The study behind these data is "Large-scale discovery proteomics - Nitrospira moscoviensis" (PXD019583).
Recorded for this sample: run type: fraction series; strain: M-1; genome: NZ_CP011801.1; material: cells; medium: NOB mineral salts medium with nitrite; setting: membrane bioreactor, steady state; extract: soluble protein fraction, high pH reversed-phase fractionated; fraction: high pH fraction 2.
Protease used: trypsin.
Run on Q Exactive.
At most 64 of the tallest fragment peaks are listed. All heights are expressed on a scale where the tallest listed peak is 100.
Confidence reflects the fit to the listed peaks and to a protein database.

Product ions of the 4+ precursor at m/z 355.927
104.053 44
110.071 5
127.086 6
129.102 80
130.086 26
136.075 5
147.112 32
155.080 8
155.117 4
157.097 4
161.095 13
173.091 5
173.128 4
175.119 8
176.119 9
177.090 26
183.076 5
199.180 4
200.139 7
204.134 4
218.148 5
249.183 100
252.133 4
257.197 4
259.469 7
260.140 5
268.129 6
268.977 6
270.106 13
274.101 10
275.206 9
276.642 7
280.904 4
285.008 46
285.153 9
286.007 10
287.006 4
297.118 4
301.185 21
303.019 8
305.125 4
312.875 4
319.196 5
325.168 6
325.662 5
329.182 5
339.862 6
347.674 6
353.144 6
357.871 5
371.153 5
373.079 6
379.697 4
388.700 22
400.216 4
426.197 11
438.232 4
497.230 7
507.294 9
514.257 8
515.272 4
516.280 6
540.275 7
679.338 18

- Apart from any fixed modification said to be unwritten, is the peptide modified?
  No, none.

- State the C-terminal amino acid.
  Lysine, written K.

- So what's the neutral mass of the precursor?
  M = (m/z − 1.00728) × 4 = 1419.679 Da.

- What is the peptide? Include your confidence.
  AKEANMPGDTMKK (confident, 99%)

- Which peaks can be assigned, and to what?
  147.112 [y1], 275.206 [y2], 507.294 [y4], 679.338 [y6], 388.700 [y7(2+)], 259.469 [y7(3+)], 200.139 [b2], 329.182 [b3], 400.216 [b4], 514.257 [b5], 129.102 [y1-H2O], 130.086 [y1-NH3], 257.197 [y2-H2O], 379.697 [y7-H2O(2+)], 497.230 [b5-NH3], 301.185 [a3], 270.106 [internal PGD], 274.101 [internal GDT], 371.153 [internal PGDT], 104.053 [M immonium]

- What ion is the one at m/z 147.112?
  mz=147.112; ion=y1; description=the last residue (K), charge 1+

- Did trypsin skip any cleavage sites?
  After K2 and K12; 2 in total.